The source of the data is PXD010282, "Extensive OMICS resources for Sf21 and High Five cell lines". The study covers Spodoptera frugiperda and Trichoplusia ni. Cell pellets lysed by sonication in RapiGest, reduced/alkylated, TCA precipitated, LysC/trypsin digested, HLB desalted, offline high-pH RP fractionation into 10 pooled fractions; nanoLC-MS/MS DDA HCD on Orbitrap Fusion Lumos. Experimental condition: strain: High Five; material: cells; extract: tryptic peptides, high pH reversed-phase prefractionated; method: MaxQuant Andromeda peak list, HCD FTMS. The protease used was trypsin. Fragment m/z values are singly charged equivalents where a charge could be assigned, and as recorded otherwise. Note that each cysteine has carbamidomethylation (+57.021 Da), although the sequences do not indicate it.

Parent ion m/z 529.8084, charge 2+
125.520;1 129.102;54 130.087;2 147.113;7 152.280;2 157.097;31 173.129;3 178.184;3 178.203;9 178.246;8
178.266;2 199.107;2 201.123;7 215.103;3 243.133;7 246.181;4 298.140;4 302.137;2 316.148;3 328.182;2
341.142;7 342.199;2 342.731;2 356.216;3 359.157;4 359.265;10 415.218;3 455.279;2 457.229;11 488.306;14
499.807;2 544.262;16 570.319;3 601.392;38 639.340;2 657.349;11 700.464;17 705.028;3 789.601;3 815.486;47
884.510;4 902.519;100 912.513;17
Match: (+43.01)-LSDVIEIVK 70%; alternatively something unlisted 30%
Neutral mass: 1057.602 Da
Ion assignments: {"129.102": "a_1", "130.087": "y_1-NH3", "147.113": "y_1", "157.097": "b_1", "215.103": "internal DV", "243.133": "internal IE", "246.181": "y_2", "302.137": "internal SDV", "341.142": "b_3-H2O", "356.216": "internal IEI", "359.157": "b_3", "359.265": "y_3", "415.218": "internal SDVI", "457.229": "internal DVIE", "488.306": "y_4", "601.392": "y_5", "700.464": "y_6", "815.486": "y_7", "884.510": "y_8-H2O", "902.519": "y_8", "912.513": "b_8"}